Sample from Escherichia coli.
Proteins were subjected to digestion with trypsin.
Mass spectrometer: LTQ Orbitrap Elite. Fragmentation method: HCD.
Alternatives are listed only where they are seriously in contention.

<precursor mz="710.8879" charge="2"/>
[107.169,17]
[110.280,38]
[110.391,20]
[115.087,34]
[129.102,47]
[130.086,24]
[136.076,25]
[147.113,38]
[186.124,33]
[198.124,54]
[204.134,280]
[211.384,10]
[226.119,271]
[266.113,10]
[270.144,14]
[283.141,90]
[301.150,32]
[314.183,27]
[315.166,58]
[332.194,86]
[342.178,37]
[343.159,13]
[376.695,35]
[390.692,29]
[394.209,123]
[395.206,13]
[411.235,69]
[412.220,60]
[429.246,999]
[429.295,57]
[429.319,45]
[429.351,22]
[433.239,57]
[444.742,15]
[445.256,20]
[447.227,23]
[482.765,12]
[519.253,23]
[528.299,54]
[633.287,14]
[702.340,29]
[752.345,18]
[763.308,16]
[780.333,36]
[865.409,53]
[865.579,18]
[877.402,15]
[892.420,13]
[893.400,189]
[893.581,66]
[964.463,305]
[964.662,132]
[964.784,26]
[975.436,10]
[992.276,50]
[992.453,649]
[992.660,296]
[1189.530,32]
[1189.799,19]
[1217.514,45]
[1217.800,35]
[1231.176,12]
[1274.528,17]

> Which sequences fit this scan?
AGYARNFLVPQGK
ID confidence: 0.99

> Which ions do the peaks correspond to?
{"129.102": "y_1-H2O+", "130.086": "y_1-NH3+", "136.076": "Imm-Y", "147.113": "y_1+", "186.124": "y_2-H2O+", "204.134": "y_2+", "283.141": "int(PQG)", "314.183": "y_3-H2O+", "315.166": "y_3-NH3+", "332.194": "y_3+", "390.692": "b_7++", "411.235": "y_4-H2O+", "412.220": "y_4-NH3+", "429.246": "y_4+", "447.227": "b_8++", "519.253": "b_5+", "528.299": "y_5+"}

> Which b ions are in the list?
b5, b7 and b8.

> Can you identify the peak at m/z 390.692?
Peak at m/z 390.692, assigned b_7++: the first 7 residues (AGYARNF), charge 2+.

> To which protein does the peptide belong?
Large ribosomal subunit protein bL9 (rplI, P0A7R3), residues 23 to 35.

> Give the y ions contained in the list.
y1, y2, y3, y4 and y5.